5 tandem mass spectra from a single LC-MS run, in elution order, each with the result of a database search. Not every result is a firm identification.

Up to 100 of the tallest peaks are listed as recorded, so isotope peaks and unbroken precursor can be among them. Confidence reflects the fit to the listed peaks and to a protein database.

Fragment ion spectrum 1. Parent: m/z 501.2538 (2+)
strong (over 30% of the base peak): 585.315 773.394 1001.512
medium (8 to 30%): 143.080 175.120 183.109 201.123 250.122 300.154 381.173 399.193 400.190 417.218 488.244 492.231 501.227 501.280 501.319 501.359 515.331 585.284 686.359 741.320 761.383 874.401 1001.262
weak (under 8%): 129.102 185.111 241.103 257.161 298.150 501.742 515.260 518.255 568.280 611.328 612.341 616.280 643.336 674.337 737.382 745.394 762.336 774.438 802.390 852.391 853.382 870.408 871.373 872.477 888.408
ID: EVSTPANQR - 99%
Mass error: -0.7 ppm | Bonds covered: 6 of 8 | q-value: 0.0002
Peak assignments: 175.120 y1; 201.123 a2; 399.193 b4-H2O; 400.190 y3-NH3; 417.218 y3; 568.280 y5-NH3; 585.284 b6; 585.315 y5; 686.359 y6; 773.394 y7; 872.477 y8

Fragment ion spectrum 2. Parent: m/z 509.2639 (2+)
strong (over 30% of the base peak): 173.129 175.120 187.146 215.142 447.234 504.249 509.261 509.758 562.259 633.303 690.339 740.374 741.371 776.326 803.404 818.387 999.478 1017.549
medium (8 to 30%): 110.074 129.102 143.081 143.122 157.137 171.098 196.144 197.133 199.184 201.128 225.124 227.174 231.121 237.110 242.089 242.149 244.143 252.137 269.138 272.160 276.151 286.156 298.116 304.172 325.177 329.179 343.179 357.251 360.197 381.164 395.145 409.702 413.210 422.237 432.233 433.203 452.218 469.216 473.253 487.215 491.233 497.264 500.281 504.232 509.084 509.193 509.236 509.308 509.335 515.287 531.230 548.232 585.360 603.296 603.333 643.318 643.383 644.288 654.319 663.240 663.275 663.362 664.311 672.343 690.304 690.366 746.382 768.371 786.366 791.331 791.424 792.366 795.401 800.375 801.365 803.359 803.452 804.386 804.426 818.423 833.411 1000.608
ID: TLGLADSGQR - 90%
Mass error: -11.6 ppm | Bonds covered: 7 of 9 | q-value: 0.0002
Peak assignments: 175.120 y1; 187.146 a2; 197.133 b2-H2O; 215.142 b2; 242.149 int(GLA); 272.160 b3; 286.156 y2-NH3; 343.179 y3-NH3; 360.197 y3; 447.234 y4; 562.259 y5; 633.303 y6; 746.382 y7; 786.366 y8-NH3; 803.404 y8

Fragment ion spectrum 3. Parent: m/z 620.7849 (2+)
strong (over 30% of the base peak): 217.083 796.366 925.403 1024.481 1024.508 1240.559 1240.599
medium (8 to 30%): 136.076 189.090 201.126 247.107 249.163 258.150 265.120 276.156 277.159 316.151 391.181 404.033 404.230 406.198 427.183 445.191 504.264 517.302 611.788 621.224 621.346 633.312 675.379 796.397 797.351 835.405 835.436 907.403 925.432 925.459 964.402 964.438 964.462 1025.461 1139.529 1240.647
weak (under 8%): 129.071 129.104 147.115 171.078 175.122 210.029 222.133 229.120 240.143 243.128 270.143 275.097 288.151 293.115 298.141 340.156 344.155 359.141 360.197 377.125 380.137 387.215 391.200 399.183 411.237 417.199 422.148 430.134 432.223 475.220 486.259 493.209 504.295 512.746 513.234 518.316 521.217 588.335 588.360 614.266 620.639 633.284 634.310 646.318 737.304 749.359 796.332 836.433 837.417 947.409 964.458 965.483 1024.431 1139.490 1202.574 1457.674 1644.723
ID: TDVEYELDEK - 99%
Mass error: +3.7 ppm | Bonds covered: 9 of 9 | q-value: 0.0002
Peak assignments: 129.104 y1-H2O; 136.076 imm Y; 147.115 y1; 189.090 a2; 217.083 b2; 258.150 y2-H2O; 276.156 y2; 288.151 a3; 298.141 b3-H2O; 316.151 b3; 391.181 y3; 406.198 int(YEL); 417.199 a4; 427.183 b4-H2O; 445.191 b4; 486.259 y4-H2O; 504.264 y4; 512.746 y8 2+; 611.788 precursor-H2O 2+; 633.312 y5; 634.310 y5 iso1; 737.304 b6; 796.366 y6; 907.403 y7-H2O; 925.403 y7; 947.409 b8-H2O; 1024.481 y8; 1139.529 y9; 1240.559 precursor

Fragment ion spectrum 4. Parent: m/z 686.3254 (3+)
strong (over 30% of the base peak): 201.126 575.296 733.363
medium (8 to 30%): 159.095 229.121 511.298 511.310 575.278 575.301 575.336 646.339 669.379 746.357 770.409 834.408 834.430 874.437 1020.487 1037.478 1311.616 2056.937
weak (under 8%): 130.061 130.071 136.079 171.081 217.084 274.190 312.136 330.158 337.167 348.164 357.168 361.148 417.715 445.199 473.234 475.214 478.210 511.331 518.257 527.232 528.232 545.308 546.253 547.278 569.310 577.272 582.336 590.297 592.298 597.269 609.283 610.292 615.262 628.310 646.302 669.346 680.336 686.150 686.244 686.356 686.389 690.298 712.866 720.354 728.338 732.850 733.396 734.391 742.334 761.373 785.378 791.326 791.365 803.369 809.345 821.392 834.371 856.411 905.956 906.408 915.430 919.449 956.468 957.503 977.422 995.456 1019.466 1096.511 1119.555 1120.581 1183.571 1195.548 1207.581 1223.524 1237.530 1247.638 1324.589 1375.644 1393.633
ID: DITDTSIGAYWTSAPGM[Oxidation]VR - 98%
Mass error: -1.4 ppm | Bonds covered: 12 of 18 | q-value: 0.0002
Peak assignments: 136.079 imm Y; 159.095 imm W; 201.126 a2; 217.084 int(TD); 229.121 b2; 274.190 y2; 417.715 y8 2+; 445.199 b4; 478.210 int(GAYW); 511.298 y5-CH4SO; 528.232 b5-H2O; 575.296 y5; 582.336 y6-CH4SO; 610.292 y17 3+; 615.262 b6-H2O; 646.339 y6; 680.336 precursor-H2O 3+; 712.866 y13 2+; 728.338 b7-H2O; 733.363 y7; 746.357 b7; 785.378 b8-H2O; 803.369 b8; 834.408 y8; 856.411 b9-H2O; 906.408 y17-NH3 2+; 1019.466 b10-H2O; 1020.487 y9; 1037.478 b10; 1119.555 y10-CH4SO; 1183.571 y10; 1311.616 y12; 1324.589 b12; 1393.633 b13-H2O

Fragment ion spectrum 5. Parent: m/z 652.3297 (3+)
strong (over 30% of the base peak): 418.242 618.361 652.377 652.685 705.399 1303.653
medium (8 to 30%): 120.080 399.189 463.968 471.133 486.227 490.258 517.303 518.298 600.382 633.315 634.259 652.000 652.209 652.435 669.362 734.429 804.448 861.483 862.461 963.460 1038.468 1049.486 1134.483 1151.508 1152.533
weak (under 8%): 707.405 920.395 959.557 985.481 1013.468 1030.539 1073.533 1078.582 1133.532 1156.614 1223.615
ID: NVIM[Oxidation]FLGDGMGVSTVTAAR - 80%; alternatively NVIMFLGDGM[Oxidation]GVSTVTAAR - 10%
The peaks do not settle the modification site.
Peak assignments (top candidate): 120.080 imm F; 418.242 y4; 517.303 y5; 618.361 y6; 705.399 y7; 804.448 y8; 861.483 y9; 963.460 b9; 1133.532 b11-H2O; 1134.483 b11-NH3; 1151.508 b11

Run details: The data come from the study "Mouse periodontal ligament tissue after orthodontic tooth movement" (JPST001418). Species sampled: Mus musculus. Sample conditions: strain: C57BL/6J; material: periodontal ligament, distal side (tension); treatment: orthodontic tooth movement (Ni-Ti coil spring, 25 gf); time: 14 days. Protease for the digest: trypsin. Source instrument: TripleTOF 5600.